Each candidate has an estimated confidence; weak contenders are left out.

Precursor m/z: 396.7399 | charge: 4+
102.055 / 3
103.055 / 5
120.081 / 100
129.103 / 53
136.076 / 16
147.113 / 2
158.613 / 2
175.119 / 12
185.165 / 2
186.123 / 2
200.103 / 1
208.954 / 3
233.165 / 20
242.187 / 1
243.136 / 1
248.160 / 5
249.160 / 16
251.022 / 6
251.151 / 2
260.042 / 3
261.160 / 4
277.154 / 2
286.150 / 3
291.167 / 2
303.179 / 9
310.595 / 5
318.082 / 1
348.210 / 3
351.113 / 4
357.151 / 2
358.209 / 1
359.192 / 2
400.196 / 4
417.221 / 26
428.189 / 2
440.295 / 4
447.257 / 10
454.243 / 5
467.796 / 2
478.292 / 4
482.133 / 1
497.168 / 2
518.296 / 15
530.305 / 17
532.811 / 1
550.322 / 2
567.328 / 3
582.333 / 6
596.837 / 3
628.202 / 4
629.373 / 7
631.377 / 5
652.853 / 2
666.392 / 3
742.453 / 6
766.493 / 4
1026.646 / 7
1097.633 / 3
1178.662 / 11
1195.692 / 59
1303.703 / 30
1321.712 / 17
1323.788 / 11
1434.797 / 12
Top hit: FIKPGNGKIVINQR (firm)
Modifications: none; Theoretical neutral mass: 1582.9307 Da; Precursor mass error: -0.2 ppm; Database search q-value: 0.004; Source protein: Small ribosomal subunit protein uS9 (rpsI, P0A7X5); Residues: 20-33; Species: Escherichia coli; Measured neutral mass: 1582.930 Da; Specificity: one end was not made by the enzyme
Peak labels: 120.081 [F immonium], 1195.692 [y11], 417.221 [y3], 233.165 [a2], 530.305 [y4], 175.119 [y1], 1178.662 [y11-NH3], 1323.788 [y12], 303.179 [y2], 629.373 [y5], 742.453 [y6], 454.243 [internal-PGNGK], 261.160 [b2], 478.292 [b9^2], 400.196 [y3-NH3], 286.150 [y2-NH3], 567.328 [internal-PGNGKI], 186.123 [b3-H2O^2], 242.187 [internal-IK]

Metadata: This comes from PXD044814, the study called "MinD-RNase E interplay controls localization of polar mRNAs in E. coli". Source species: Escherichia coli. Conditions of this sample: strain: chi1488 (minicell-producing); material: minicells (cell poles); extract: anti-GFP pull-down of MS2-GFP-bound RNA, on-bead tryptic digest. Protease for the digest: trypsin. Note that the instrument was Q Exactive Plus. The peak lists were processed by MaxQuant, which moves fragments of known charge to their 1+ m/z.